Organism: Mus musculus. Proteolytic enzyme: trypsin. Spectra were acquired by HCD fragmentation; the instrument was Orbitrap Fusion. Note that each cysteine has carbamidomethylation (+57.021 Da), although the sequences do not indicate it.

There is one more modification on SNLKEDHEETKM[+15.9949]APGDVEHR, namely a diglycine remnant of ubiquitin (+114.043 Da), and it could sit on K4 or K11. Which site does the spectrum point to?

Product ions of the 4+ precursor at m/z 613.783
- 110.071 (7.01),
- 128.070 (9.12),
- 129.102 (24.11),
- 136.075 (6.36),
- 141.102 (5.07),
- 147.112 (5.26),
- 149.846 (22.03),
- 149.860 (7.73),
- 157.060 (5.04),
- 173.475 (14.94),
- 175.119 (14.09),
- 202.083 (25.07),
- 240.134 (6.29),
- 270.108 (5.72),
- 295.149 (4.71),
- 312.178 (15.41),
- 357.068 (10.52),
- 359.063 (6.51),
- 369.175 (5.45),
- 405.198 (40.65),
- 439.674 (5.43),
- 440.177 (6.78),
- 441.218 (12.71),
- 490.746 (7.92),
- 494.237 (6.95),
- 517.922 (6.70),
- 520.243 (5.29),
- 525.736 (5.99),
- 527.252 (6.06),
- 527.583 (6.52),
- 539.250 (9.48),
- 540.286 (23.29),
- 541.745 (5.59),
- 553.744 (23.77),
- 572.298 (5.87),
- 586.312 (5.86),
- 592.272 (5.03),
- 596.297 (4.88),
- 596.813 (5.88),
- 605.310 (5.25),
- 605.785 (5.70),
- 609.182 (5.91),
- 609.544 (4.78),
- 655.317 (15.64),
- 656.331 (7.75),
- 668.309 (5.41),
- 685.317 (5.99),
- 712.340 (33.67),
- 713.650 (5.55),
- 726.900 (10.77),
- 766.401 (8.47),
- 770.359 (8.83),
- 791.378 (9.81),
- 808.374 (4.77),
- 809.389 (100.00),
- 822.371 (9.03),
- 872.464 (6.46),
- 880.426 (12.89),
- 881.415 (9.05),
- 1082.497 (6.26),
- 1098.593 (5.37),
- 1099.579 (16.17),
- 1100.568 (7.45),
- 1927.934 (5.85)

Localization to K11 is in line with b9++ at 541.745, b5 at 572.298 and b10++ at 592.272; localization to K4 is not. K11 bears the modification, and the peptide is SNLKEDHEETK[+114.0429]M[+15.9949]APGDVEHR.

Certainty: highly likely, 95%
Peaks accounted for:
809.39 → y7
405.20 → y7++
712.34 → y6
202.08 → b2
540.29 → y4
655.32 → y5
312.18 → y2
175.12 → y1
880.43 → y8
441.22 → y3
791.38 → y7-H2O
822.37 → b13++
110.07 → immonium H
572.30 → b5
270.11 → internal PGD
541.75 → b9++
369.18 → internal PGDV
592.27 → b10++
295.15 → y2-NH3